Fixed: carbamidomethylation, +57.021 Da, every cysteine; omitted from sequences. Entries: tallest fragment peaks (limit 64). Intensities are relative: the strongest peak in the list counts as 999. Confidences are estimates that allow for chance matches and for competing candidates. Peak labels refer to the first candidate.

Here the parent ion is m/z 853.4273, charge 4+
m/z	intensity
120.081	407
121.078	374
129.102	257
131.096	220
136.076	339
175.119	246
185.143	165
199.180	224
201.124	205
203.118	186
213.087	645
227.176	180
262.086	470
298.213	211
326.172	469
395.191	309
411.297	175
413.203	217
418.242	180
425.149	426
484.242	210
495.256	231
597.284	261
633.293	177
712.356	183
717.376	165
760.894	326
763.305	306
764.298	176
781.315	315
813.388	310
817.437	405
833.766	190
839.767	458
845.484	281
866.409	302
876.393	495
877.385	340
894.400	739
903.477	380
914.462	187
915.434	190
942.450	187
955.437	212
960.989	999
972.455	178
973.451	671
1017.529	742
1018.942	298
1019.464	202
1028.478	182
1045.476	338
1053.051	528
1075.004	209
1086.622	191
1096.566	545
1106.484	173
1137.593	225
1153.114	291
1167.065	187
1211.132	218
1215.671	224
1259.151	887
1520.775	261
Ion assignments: 175.119 y1 +R; 418.242 y3 +KD; 845.484 y7; 1086.622 y9 +LQ; 1215.671 y10 +E; 717.376 y12 2+ +SM; 1520.775 y13 +S; 760.894 y13 2+; 817.437 y14 2+ +L; 903.477 y16 2+ +TA; 960.989 y17 2+ +D; 1017.529 y18 2+ +I; 1053.051 y19 2+ +A; 1096.566 y20 2+ +S; 1153.114 y21 2+ +L; 1259.151 y23 2+ +PD; 839.767 y23 3+; 262.086 b2 +NM(ox); 425.149 b3 +Y; 781.315 b7; 894.400 b8 +I; 1106.484 b10 +PD; 763.305 b7-H2O; 764.298 b7-NH3; 876.393 b8-H2O; 877.385 b8-NH3; 973.451 b9-H2O; 866.409 a8; 201.124 int. LS; 213.087 int. PD; 326.172 int. IPD; 413.203 int. PDLS; 484.242 int. PDLSA; 136.076 imm. Y
Possible identities:
- NM(ox)YPASTIPDLSAIDTALSSMELQVQSIKDR, secure
Modifications: oxidation on M2; Mass error: +1.6 ppm; Intensity explained: 66%; Protein's organism: Arabidopsis thaliana; Neutral mass: 3409.680 Da

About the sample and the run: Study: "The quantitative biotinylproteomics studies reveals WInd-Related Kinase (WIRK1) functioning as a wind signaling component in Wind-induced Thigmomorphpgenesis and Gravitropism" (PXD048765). The sample is from Arabidopsis thaliana. Sample conditions: material: aerial parts; treatment: wind 4 m/s for 5 min; genotype: MKK1-TurboID transgenic. Run on Orbitrap Fusion Lumos.